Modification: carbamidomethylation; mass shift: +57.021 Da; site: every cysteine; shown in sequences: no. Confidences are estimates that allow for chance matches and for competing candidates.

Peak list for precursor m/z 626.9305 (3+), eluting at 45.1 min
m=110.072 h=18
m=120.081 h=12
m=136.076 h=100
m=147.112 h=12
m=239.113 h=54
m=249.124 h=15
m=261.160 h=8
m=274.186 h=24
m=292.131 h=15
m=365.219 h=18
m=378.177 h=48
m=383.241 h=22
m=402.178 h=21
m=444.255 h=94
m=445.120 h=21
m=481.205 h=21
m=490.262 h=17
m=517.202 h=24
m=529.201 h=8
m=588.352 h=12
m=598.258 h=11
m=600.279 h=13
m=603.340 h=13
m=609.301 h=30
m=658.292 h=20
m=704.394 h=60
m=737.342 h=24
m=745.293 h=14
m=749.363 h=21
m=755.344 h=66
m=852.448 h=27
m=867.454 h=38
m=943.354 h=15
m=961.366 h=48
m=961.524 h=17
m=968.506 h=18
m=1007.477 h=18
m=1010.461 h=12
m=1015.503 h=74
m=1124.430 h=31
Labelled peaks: 658.292 is y5; 755.344 is y6; 378.177 is y6^2+; 517.202 is b4; 745.293 is b6; 961.366 is b8; 1124.430 is b9; 239.113 is y2-H2O; 943.354 is b8-H2O; 402.178 is int TYH; 600.279 is int PTYHT; 110.072 is H immonium; 136.076 is Y immonium
Call: DTYHPMSEYPTYHTH
Match probability: 0.90
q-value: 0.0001
Protein match: Mucin-1 (MUC1, P15941)
Residues: 1201-1215
Termini: one end was not made by the enzyme
Stretches of unproven order: D1-H4, P5-M6, S7-E8, T11-H15

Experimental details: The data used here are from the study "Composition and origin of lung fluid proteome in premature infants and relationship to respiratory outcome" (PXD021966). The sample originates from Homo sapiens. The peptides come from proteins digested with trypsin. Fragmentation by HCD; spectra measured on Q Exactive.